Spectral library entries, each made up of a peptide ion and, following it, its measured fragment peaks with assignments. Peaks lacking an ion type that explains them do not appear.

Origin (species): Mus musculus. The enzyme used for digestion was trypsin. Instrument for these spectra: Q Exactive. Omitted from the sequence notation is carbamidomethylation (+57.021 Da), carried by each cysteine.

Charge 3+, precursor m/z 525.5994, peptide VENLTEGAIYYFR
```
136.076(0.270) Imm-Y
158.092(0.028) y1-NH3+
175.119(0.199) y1+
201.123(0.034) a2+
229.119(0.049) b2+
288.119(0.028) internal TEG
305.160(0.099) y2-NH3+
322.187(0.125) y2+
343.161(0.115) b3+
468.225(0.045) y3-NH3+
485.251(0.324) y3+
648.313(1.000) y4+
761.396(0.217) y5+
889.454(0.113) y7+
```
P(correct): 99%

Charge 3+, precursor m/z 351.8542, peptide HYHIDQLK
```
130.086(0.175) y1-NH3+
147.113(0.113) y1+
219.597(0.033) b3++
242.150(0.033) internal QL
244.093(0.181) internal DQ
260.197(0.046) y2+
273.134(0.206) a2+
283.119(0.038) b2-H2O+
301.129(0.353) b2+
333.652(0.250) b5++
357.177(0.038) internal IDQ
371.228(0.059) y3-NH3+
397.682(0.073) b6++
420.177(1.000) b3-H2O+
438.188(0.220) b3+
503.282(0.175) y4+
666.298(0.126) b5+
```
P(correct): 99%

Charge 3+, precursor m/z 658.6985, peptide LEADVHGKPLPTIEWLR
```
171.113(0.049) internal PT-CO
175.119(0.196) y1+
186.124(0.039) internal GK
195.088(0.124) internal HG
199.108(0.099) internal PT
215.139(0.546) a2+
237.135(0.094) internal VH
243.134(0.302) b2+
302.170(0.080) y4++
314.170(0.038) b3+
323.183(0.172) internal HGK
423.199(0.093) internal ADVH
429.196(0.039) b4+
457.758(0.221) y7++
474.284(0.212) y3+
603.325(0.249) y4+
655.387(0.037) y11++
665.326(0.053) b6+
716.409(0.372) y5+
723.915(0.112) y12++
773.446(0.093) y13++
817.455(0.295) y6+
850.442(0.087) b8+
866.480(0.141) y15++
896.500(0.045) y7-H2O+
914.509(1.000) y7+
930.999(0.124) y16++
947.495(0.042) b9+
1060.577(0.084) b10+
1124.647(0.766) y9+
1309.766(0.145) y11+
1310.768(0.167) y11+ isotope
```
P(correct): 99%